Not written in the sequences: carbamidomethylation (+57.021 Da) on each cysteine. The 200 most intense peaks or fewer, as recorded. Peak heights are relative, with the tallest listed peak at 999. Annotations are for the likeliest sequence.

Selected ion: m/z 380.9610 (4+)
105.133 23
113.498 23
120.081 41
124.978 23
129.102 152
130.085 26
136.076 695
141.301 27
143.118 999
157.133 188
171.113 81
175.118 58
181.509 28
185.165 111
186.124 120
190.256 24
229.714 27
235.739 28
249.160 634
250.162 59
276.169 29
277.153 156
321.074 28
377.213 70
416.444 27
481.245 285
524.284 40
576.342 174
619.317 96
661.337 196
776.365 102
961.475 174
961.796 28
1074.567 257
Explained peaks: 175.118 [y1], 276.169 [y2], 377.213 [y3], 524.284 [y4], 661.337 [y5], 776.365 [y6], 961.475 [y8], 481.245 [y8(2+)], 1074.567 [y9], 619.317 [y10(2+)], 171.113 [b2], 143.118 [a2], 186.124 [internal-GK], 249.160 [internal-LY-CO], 277.153 [internal-LY], 120.081 [imm. F], 136.076 [imm. Y], 250.162 [internal-LY-CO+i]
Candidate: AVLYIGKDHFTTR
P(correct): 0.99
Other candidates: none close
Modified residues: none; Elemental formula: C70H109N19O19; Mass error: +0.1 ppm; Matched intensity: 81%; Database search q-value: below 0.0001; Source protein: Large ribosomal subunit protein uL18 (rpl18p, A0A060HR24); Position in protein: 98-110; Organism: Nitrososphaera viennensis; Precursor neutral mass: 1519.815 Da; Stretches of unproven order: A1-V2, G6-K7

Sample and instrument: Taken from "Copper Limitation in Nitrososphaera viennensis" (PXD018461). The analysed material came from Nitrososphaera viennensis EN76. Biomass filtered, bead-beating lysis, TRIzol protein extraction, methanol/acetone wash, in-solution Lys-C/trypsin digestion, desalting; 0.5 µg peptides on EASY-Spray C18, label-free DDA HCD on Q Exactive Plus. Recorded for this sample: strain: EN76; material: cells; treatment: copper limitation (TETA chelator); time: 13 days; extract: TRIzol protein extract. Digestion enzyme: trypsin. Instrument = Q Exactive Plus. Peaks come from MaxQuant's processed lists, in which most multiply charged fragments are given as 1+.